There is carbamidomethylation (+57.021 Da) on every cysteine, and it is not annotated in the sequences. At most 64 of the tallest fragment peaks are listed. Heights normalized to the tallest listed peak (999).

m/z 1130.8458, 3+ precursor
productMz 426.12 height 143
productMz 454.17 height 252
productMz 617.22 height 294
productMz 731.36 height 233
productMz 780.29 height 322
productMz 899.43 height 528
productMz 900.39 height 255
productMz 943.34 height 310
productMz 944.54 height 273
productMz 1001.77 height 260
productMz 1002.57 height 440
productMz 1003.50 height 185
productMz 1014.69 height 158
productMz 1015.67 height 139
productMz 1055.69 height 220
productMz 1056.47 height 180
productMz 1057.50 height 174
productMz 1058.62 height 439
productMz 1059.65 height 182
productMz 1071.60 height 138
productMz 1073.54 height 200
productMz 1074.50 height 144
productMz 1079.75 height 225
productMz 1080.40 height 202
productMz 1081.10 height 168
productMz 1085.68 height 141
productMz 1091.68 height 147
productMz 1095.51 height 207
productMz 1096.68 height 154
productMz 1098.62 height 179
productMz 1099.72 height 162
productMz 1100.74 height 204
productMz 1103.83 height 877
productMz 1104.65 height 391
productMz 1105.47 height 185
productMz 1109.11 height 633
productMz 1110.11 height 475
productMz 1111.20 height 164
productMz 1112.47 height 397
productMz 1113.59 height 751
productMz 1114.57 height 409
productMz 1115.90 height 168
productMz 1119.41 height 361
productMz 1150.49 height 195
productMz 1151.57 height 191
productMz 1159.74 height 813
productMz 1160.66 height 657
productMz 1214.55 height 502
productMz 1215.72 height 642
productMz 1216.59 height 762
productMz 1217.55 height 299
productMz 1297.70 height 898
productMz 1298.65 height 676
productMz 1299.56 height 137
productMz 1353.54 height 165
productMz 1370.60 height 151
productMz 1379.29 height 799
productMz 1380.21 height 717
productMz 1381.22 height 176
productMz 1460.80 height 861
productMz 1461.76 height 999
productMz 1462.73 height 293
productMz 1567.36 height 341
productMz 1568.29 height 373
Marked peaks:
454.17 → b4-17
617.22 → b5-17
731.36 → y7
899.43 → y9
900.39 → y9 isotope
1014.69 → b16-18^2
1058.62 → y19^2
1073.54 → b8
1074.50 → b8 isotope
1109.11 → y20^2
1150.49 → y21-18^2
1159.74 → y21^2
1214.55 → y12
1297.70 → y23^2
1379.29 → y24^2
1460.80 → y25^2
1567.36 → y27^2
First choice: QENVYYYITTLNENYHMPAM[+15.9949]PAGAEEGIR (fairly confident, 85%); alternatively QENVYYYITTLNENYHM[+15.9949]PAMPAGAEEGIR (doubtful, 5%)
Localization is not certain.
Molecular formula: C149H220N38O49S2 | Calculated monoisotopic mass: 3389.5333 Da | Precursor mass error: -5.2 ppm | Share of listed intensity explained: 33% | Bonds covered: 10 of 28 | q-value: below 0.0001 | Order taken from the database: Q1-E2, N3-V4, Y7-I8, L11-M17, P18-M20, P21-A22, G23-R29

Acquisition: Cleavage enzyme: trypsin. Instrument = LTQ Orbitrap Velos. The fragment scans are low resolution (about ±0.5 m/z).